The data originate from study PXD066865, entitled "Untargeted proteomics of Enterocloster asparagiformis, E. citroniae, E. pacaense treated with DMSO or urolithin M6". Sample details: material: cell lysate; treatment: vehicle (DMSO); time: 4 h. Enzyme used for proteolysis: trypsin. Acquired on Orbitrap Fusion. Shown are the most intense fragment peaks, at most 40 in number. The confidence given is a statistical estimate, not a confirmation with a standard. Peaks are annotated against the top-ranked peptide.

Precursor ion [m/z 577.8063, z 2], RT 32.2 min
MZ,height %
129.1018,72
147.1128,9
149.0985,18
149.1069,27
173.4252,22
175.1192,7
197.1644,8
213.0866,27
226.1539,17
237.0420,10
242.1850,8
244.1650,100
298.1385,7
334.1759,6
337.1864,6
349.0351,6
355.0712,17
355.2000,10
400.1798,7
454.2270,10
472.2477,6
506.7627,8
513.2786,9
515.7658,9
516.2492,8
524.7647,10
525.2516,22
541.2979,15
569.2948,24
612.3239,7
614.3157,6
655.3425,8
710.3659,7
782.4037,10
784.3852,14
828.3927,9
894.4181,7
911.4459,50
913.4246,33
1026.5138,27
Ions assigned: y1 (147.1128), y2 (244.1650), y5 (541.2979), y6 (655.3425), y7 (784.3852), y8 (913.4246), y9 (1026.5138), b2 (242.1850), b5 (614.3157), b7 (782.4037), b8 (911.4459), y1-18 (129.1018), y2-18 (226.1539), y3-18 (355.2000), b8-17 (894.4181), prec-17^2 (569.2948), internal-PAE (298.1385)
Best candidate: KLEENPAEPK (0.99)
Modifications: none; Formula: C50H83N13O18; Calculated mass: 1153.5979 Da; Mass error: +0.1 ppm; Bond coverage: 8 of 9; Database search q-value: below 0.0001; Taxon: Enterocloster hominis; Measured neutral mass: 1153.598 Da; Order not fixed by the main ion series: P6-A7